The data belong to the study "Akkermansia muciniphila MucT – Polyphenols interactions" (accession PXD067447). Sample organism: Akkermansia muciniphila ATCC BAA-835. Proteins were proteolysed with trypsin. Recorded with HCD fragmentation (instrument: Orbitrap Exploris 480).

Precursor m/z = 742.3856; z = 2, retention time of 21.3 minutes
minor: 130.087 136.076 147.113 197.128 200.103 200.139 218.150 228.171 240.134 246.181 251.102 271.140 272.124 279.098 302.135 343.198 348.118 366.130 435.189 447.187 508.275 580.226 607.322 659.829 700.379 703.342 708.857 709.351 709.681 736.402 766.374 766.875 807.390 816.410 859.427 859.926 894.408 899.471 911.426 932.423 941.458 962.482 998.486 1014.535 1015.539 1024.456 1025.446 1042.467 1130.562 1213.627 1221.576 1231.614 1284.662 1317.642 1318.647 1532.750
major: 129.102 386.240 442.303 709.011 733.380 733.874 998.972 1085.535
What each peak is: 147.113: y1 +K | 246.181: y2 +V | 442.303: y4 +PV | 736.402: y6 +YM | 899.471: y7 +Y | 1085.535: y9 +GE | 1213.627: y10 +K | 607.322: y10 2+ | 1284.662: y11 +A | 200.103: b2 +QA | 271.140: b3 +A | 911.426: b8 | 1042.467: b9 +M | 129.102: y1-H2O | 130.087: y1-NH3 | 894.408: b8-NH3 | 1024.456: b9-H2O | 1025.446: b9-NH3 | 733.380: precursor-H2O 2+ | 733.874: precursor-NH3 2+ | 136.076: immonium Y
Proposed peptide: QAAKGEYYMPVVK
Est. probability: 99%
Lower-ranked matches: none
Modified residues: none
Elemental formula: C68H106N16O19S
Calculated mass: 1482.7541 Da
Share of listed intensity explained: 50%
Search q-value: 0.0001
Precursor neutral mass: 1482.757 Da
Stretches of unproven order: Q1-A2, G5-E6, P10-V11
Likely interfering peptide: VKDYSVDVSTDGEKWQPAAK (3+, m/z 741.70): 218.150: y2 | 228.171: b2 | 343.198: b3 | 386.240: y4 | 700.379: y6 | 807.390: b7 | 1014.535: y9 | 1317.642: y12